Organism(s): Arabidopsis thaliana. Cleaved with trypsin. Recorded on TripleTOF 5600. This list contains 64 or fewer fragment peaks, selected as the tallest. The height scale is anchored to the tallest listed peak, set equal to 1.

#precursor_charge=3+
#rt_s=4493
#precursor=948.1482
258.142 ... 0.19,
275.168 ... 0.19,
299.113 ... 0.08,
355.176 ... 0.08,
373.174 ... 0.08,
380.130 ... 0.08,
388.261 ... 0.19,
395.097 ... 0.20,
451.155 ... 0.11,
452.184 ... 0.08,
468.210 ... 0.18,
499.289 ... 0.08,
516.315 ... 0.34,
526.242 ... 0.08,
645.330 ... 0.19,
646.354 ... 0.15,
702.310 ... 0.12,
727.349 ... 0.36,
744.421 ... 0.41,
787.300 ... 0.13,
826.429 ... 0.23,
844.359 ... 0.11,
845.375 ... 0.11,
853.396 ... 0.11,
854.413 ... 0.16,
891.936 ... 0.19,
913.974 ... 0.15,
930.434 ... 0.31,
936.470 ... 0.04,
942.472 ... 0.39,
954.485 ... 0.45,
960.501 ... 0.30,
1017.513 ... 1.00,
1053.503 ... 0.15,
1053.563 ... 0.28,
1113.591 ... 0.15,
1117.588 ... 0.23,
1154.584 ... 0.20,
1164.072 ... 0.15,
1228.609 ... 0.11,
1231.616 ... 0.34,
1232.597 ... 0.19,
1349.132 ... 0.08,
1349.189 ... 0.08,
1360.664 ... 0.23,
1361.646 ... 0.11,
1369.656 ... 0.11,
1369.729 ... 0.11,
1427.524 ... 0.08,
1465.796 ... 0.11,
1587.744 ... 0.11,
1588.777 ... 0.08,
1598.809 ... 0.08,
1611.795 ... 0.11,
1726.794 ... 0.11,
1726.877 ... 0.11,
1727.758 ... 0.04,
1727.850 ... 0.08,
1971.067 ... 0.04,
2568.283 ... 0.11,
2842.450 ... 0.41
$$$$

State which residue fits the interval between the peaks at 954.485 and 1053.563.
Delta = 99.078; match: valine (V) (residue mass 99.068).

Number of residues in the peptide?
Number of residues: 26.

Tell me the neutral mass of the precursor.
A neutral mass of 2841.423 Da follows from (m/z − 1.00728) × 3.

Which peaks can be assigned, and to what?
y2 275.17 | y3 388.26 | y4 516.32 | y6 744.42 | y8 960.50 | y9 1017.51 | y11 1231.62 | y12 1360.66 | b7 727.35 | b8 826.43 | b9 954.49 | b10 1053.56 | b11 1154.58 | b15 1611.80 | b16 1726.88 | b24 2568.28 | y2-NH3 258.14 | y4-NH3 499.29 | y22-NH3(2+) 1228.61 | y25-NH3(2+) 1349.19 | b5-NH3 468.21 | b9-H2O 936.47 | parent-NH3(3+) 942.47 | int VGSE 373.17

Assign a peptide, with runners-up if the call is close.
1. QLGADEIVQVTTNLEDVGSEVEQIQK, probability 99%

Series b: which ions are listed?
b7, b8, b9, b10, b11, b15, b16 and b24.

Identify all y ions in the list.
y2, y3, y4, y6, y8, y9, y11 and y12.

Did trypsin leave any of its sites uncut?
There are none.